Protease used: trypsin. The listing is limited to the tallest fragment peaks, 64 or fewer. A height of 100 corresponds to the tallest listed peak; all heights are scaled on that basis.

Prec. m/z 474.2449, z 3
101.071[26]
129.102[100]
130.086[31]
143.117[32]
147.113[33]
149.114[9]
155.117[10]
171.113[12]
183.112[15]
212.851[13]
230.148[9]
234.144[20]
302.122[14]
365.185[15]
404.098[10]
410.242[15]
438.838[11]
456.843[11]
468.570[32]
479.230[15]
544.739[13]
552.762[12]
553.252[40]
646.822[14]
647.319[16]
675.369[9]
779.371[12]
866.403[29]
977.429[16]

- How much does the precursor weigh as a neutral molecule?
  Result 1419.713 Da; calc: (m/z − 1.00728) × 3.

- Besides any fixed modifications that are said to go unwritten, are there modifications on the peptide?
  None to report.

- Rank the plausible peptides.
  KAVQQSGDKNMSK (high, 99%)

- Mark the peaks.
  Q immonium 101.07, y1-H2O 129.10, y1-NH3 130.09, internal-AV-CO 143.12, y1 147.11, internal-AV 171.11, b2-NH3 183.11, y2 234.14, y3 365.19, b4-NH3 410.24, p-NH3+++ 468.57, y4 479.23, y10-H2O++ 552.76, y10-NH3++ 553.25, y12++ 646.82, y12++ isotope 647.32, y7 779.37, y8 866.40, y9-NH3 977.43

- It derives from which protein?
  UPF0729 protein C18orf32 homolog (Q91WE4), residues 35 to 47.

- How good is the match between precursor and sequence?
  Calc. m/z 474.2453, error -0.8 ppm.

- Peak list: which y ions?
  y1, y2, y3, y4, y7, y8 and y12.